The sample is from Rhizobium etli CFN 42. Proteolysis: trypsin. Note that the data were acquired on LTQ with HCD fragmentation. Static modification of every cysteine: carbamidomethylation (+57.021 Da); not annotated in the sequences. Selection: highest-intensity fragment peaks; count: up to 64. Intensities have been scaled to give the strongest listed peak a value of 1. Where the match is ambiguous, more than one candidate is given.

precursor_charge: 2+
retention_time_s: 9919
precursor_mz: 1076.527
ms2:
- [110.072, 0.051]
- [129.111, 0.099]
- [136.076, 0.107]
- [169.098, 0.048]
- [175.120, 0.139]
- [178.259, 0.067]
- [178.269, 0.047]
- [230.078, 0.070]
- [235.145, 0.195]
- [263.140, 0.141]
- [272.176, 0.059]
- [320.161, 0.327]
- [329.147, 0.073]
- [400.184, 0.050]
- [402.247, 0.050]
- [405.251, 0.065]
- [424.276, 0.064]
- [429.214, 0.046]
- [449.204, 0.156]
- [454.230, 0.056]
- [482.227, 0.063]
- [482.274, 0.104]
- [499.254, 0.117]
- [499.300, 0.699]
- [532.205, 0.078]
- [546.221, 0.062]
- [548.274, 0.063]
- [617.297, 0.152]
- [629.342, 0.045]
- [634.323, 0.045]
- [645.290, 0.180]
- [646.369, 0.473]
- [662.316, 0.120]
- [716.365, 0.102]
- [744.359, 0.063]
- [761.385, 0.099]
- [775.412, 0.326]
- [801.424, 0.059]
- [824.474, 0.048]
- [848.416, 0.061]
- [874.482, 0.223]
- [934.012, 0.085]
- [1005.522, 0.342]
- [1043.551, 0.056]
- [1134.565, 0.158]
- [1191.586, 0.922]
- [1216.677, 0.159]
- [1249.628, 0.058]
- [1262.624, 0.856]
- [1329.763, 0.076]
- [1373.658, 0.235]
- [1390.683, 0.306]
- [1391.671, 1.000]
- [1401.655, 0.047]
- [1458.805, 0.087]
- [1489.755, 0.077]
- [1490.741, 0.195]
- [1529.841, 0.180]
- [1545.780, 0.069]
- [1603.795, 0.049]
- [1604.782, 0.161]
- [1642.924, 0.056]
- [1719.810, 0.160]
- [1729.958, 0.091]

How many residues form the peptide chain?
Number of residues: 20.

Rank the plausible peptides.
* VYGLDNVQ[Deamidated]AGEMVEFPGGIR (confidence 95%)

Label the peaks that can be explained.
* 175.120 = y1 +R
* 402.247 = y4 +GGI
* 499.300 = y5 +P
* 646.369 = y6 +F
* 775.412 = y7 +E
* 874.482 = y8 +V
* 1005.522 = y9 +M
* 1134.565 = y10 +E
* 1191.586 = y11 +G
* 1262.624 = y12 +A
* 1391.671 = y13 +Q[Deamidated]
* 1490.741 = y14 +V
* 1604.782 = y15 +N
* 1719.810 = y16 +D
* 263.140 = b2 +VY
* 320.161 = b3 +G
* 548.274 = b5 +LD
* 662.316 = b6 +N
* 761.385 = b7 +V
* 482.274 = y5-NH3
* 629.342 = y6-NH3
* 1373.658 = y13-H2O
* 645.290 = b6-NH3
* 744.359 = b7-NH3
* 235.145 = a2
* 634.323 = a6
* 230.078 = internal DN
* 329.147 = internal DNV
* 400.184 = internal GLDN
* 449.204 = internal YGLD
* 136.076 = imm(Y)

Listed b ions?
b2, b3, b5, b6 and b7.

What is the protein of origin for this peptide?
ATP synthase subunit alpha (atpA, Q2K3G8), residues 41 to 60.

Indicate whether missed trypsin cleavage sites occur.
Zero missed sites.

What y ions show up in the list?
y1, y4, y5, y6, y7, y8, y9, y10, y11, y12, y13, y14, y15 and y16.